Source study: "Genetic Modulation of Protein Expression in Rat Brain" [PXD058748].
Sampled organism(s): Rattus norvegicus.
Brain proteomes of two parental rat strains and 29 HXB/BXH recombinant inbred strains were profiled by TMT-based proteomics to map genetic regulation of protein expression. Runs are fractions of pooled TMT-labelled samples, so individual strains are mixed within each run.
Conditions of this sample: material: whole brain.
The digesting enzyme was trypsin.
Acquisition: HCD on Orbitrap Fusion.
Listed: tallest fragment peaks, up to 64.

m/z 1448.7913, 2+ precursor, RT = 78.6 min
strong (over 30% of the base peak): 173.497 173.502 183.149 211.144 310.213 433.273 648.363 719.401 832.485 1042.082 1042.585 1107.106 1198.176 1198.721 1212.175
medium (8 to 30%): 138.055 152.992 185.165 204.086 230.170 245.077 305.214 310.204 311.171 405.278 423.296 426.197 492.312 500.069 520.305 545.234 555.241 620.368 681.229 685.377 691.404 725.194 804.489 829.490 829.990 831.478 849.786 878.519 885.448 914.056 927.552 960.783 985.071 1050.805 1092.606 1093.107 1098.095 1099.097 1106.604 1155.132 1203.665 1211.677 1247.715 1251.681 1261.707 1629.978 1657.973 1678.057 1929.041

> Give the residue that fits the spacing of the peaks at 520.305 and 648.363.
The gap amounts to 128.058; the matching residue is glutamine (Q) at residue mass 128.059.

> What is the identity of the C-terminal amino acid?
Aspartate (D).

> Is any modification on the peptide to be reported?
Yes, specifically a TMTpro tag on the N-terminus.

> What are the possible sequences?
[TMTpro]-QSQALPLRPPPPAPVNDEPIVIED (firm, 99%)

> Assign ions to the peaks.
| m/z | ion |
|---|---|
| 1042.59 | b17(2+) 13C |
| 832.49 | b5 |
| 719.40 | b4 |
| 433.27 | b1 |
| 310.21 | int. PIV |
| 1042.08 | b17(2+) |
| 648.36 | b3 |
| 1212.18 | b20(2+) 13C |
| 1198.72 | b8 |
| 520.31 | b2 |
| 829.99 | b13(2+) 13C |
| 1106.60 | b18(2+) |
| 804.49 | a5 |
| 1155.13 | b19(2+) |
| 829.49 | b13(2+) |
| 305.21 | cleaved tag |
| 555.24 | int. PVNDE |
| 1211.68 | b20(2+) |
| 245.08 | y2-H2O |
| 1629.98 | a13 |
| 1657.97 | b13 |
| 620.37 | a3 |
| 1098.10 | b18-NH3(2+) |
| 492.31 | a2 |
| 423.30 | int. PIVI |
| 691.40 | a4 |
| 927.55 | b15(2+) |
| 311.17 | int. PVN |
| 426.20 | int. PVND |
| 685.38 | y6 |
| 405.28 | a1 |

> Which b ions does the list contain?
b1, b2, b3, b4, b5, b8, b13, b15, b17, b18, b19 and b20.

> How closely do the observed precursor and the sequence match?
The expected m/z is 1448.7906, making the error +0.5 ppm.

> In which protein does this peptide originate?
Metastasis-associated protein MTA1 (Mta1, Q62599), residues 680 to 703.

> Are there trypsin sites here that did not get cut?
No site was missed.